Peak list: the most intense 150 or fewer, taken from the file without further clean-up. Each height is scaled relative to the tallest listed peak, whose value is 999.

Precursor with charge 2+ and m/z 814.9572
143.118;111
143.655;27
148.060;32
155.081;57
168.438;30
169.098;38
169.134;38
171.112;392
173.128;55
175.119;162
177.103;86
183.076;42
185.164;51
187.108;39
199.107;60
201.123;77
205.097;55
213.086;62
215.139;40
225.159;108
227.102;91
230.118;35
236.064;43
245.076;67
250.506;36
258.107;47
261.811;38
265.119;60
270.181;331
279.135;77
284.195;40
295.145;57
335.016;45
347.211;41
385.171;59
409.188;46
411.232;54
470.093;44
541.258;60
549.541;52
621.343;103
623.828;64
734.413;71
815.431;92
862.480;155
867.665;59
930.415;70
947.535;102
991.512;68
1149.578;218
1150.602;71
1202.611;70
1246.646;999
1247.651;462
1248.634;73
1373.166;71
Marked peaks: y1+ +R at 175.12, y5+ at 621.34, y6+ +L at 734.41, y7+ +Q at 862.48, y8+ +E at 991.51, y10+ +GT at 1149.58, y11+ +P at 1246.65, y11++ at 623.83, b2+ +VA at 171.11, b3+ +V at 270.18, a2+ at 143.12, int PG at 155.08, int LT at 215.14, int EQ at 258.11, int AVL at 284.20, int PGTE at 385.17, y11+ isotope at 1247.65
Proposed peptide: VAVLPGTEQLTLTMR - 99%
Mods: none
Mass error: +1.9 ppm
Backbone bonds with an ion: 9 of 14
Protein match: E3 ubiquitin-protein ligase itt1 (MMYC01_200468, A0A175WH98)
Residues: 840-854
Protein's organism: Madurella mycetomatis
Residues the ladder does not order: V1-A2, G6-T7, T11-M14

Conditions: Source organism: Madurella mycetomatis. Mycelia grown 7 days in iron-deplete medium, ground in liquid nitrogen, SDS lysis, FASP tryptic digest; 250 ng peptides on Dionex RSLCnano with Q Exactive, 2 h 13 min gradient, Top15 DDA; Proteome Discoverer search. Sample details: strain: MM55; material: mycelia; treatment: iron limitation; time: 7 days; medium: iron-deplete yeast nitrogen base with glucose and glutamine, pH 6.5; extract: SDS lysate, FASP tryptic digest. The protease here was trypsin. MS2 spectra: HCD, acquired on Q Exactive.